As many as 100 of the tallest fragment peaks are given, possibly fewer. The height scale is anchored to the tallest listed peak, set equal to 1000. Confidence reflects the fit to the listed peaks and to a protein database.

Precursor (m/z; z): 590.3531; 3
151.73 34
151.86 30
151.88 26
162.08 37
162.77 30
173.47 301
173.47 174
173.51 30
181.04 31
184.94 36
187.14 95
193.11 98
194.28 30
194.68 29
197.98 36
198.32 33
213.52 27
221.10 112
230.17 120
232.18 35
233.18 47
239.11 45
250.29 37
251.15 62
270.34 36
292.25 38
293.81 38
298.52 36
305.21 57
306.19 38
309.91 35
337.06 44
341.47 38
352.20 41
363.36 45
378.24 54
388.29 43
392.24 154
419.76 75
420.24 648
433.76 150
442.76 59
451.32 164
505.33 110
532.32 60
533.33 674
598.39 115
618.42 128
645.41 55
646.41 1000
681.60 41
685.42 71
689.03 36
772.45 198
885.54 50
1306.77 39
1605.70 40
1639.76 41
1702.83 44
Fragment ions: [(451.32, "y1 +K(itraq8)"), (598.39, "y2 +F"), (685.42, "y3 +S"), (772.45, "y4 +S"), (885.54, "y5 +I"), (420.24, "b1 +(itraq8)-D"), (533.33, "b2 +I"), (646.41, "b3 +L"), (392.24, "b4^2 +H"), (442.76, "b5^2 +T"), (433.76, "b5-18^2"), (505.33, "a2"), (618.42, "a3"), (221.10, "int(HT-18)"), (239.11, "int(HT)"), (251.15, "int(LH)"), (352.20, "int(LHT)"), (305.21, "whole tag")]
Ranked matches: {"(itraq8)-DILHTISSFK(itraq8)": "firm"}
Modifications: an iTRAQ 8-plex tag on the N-terminus and an iTRAQ 8-plex tag on K10
Chemical formula: C67[13C]14H133N19[15N]2O22
Calculated mass: 1768.0344 Da
Mass error: +1.7 ppm
Intensity explained: 64%
Bonds covered: 9 of 9
Protein's organism: Saccharomyces cerevisiae

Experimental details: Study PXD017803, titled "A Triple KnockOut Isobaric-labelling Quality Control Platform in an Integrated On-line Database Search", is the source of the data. Organism of origin: Saccharomyces cerevisiae. The protein sample was treated with trypsin for digestion. MS2 fragmentation method: HCD.